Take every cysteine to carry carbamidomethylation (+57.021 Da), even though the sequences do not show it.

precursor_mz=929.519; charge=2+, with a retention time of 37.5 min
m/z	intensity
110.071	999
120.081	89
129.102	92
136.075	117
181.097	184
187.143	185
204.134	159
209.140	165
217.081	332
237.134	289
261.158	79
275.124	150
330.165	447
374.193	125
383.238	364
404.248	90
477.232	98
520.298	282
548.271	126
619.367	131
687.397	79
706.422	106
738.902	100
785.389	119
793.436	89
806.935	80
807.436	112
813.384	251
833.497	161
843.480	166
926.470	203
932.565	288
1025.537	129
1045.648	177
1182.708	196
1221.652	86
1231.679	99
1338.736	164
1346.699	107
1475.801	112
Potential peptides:
- SELFAQHIVTIVHHVK, confident
Chemical formula: C86H136N24O22; Share of listed intensity explained: 80%; Source protein: Thyroid hormone receptor-associated protein 3 (THRAP3, Q9Y2W1); Taxon: Homo sapiens; Precursor neutral mass: 1857.023 Da; Order not fixed by the main ion series: S1-E2, T10-I11, V15-K16
Fragment ions: immonium H (110.071), immonium F (120.081), y1-18 (129.102), int(VH-28) (209.140), b2 (217.081), int(VH) (237.134), int(LF) (261.158), int(HH) (275.124), b3 (330.165), int(VHH) (374.193), y3 (383.238), b4 (477.232), y4 (520.298), b5 (548.271), y5 (619.367), a7 (785.389), b14^2 (806.935), b14^2 13C (807.436), b7 (813.384), y7 (833.497), b8 (926.470), y8 (932.565), b9 (1025.537), y9 (1045.648), y10 (1182.708), b11-18 (1221.652), b12 (1338.736), b13 (1475.801)

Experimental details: In terms of species, the sample is from Homo sapiens. Sample details: run type: fraction series; strain: HCCLM3; material: cells; health: hepatocellular carcinoma; method: Q Exactive, data-dependent LC-MS/MS. MS2 fragmentation method: HCD.